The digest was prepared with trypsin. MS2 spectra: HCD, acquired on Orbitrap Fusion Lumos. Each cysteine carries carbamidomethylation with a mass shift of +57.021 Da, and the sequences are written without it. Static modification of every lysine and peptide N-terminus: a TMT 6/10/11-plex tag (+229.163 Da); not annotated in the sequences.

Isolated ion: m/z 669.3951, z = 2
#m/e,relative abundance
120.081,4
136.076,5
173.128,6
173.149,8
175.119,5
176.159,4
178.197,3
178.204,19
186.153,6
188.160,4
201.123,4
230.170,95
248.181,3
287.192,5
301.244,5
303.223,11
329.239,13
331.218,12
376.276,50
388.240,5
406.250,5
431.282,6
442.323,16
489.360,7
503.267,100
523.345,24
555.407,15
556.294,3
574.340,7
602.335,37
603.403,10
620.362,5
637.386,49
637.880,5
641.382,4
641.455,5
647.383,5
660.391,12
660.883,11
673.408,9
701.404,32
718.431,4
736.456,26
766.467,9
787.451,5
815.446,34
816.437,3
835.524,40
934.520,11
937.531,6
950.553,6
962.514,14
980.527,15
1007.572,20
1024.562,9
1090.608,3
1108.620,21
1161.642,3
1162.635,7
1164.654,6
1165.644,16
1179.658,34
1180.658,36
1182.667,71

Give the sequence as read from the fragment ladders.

The precursor sits at m/z 669.3951 with charge 2+, so the neutral mass is 1336.776 Da.

y series, C-terminal end first, starting from the mass of water plus a proton (19.018):
y1 376.276: +357.258 = K(+229.16)
y2 523.345: +147.069 = F
y3 637.386: +114.041 = N
y4 736.456: +99.070 = V
y5 835.524: +99.068 = V
y6 950.553: +115.029 = D
y7 1007.572: +57.019 = G
Mass difference, last y ion to MH+: 330.21 = T with the terminal +229.16

The b ions, taken from the N-terminus, build up from a proton (1.007):
b1 331.218: +330.211 = T with the terminal +229.16
b2 388.240: +57.022 = G
b3 503.267: +115.027 = D
b4 602.335: +99.068 = V
b5 701.404: +99.069 = V
b6 815.446: +114.042 = N
b7 962.514: +147.068 = F
Going from the last b ion to the whole peptide (MH+ minus water): 357.26 = K(+229.16)

Match = TGDVVNFK, mass (calc.) = 1336.776 Da.

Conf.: firm, 99%
Annotated peaks: imm. F at 120.081 | tag ion at 230.170 | a1 at 303.223 | b1 at 331.218 | y1 at 376.276 | b2 at 388.240 | b3 at 503.267 | y2 at 523.345 | a4 at 574.340 | b4 at 602.335 | y3-NH3 at 620.362 | y3 at 637.386 | precursor-H2O²⁺ at 660.391 | precursor-NH3²⁺ at 660.883 | a5 at 673.408 | b5 at 701.404 | y4 at 736.456 | a6 at 787.451 | b6 at 815.446 | y5 at 835.524 | a7 at 934.520 | y6 at 950.553 | b7 at 962.514 | y7 at 1007.572